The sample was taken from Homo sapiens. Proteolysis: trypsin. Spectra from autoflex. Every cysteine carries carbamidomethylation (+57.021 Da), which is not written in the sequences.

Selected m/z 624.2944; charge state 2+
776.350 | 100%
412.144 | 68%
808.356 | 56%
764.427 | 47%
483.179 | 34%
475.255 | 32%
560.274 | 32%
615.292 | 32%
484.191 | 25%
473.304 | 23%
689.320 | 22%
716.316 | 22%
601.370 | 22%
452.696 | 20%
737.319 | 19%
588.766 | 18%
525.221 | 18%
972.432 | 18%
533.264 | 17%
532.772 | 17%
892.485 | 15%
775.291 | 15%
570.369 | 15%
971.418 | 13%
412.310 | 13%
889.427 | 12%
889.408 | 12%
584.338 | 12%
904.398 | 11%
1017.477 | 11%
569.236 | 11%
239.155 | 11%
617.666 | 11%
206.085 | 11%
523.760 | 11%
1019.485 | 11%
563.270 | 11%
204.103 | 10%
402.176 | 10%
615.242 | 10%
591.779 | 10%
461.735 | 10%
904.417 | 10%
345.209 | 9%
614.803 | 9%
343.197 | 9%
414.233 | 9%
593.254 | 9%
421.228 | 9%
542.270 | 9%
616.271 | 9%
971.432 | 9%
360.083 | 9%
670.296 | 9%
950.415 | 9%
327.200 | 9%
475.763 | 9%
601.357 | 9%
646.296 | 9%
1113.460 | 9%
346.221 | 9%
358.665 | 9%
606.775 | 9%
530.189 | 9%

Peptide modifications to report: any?
No.

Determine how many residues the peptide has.
10 amino acid residues.

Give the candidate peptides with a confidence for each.
ETLQSEEQQR
Conf.: 0.99

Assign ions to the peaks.
  560.27 y4
  689.32 y5
  776.35 y6
  904.42 y7
  1017.48 y8
  542.27 y4-H2O
  670.30 b6-H2O
  615.29 prec-H2O^2+
  343.20 int. TLQ

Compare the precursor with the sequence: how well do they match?
The theoretical m/z is 624.2968, which gives an error of -3.8 ppm.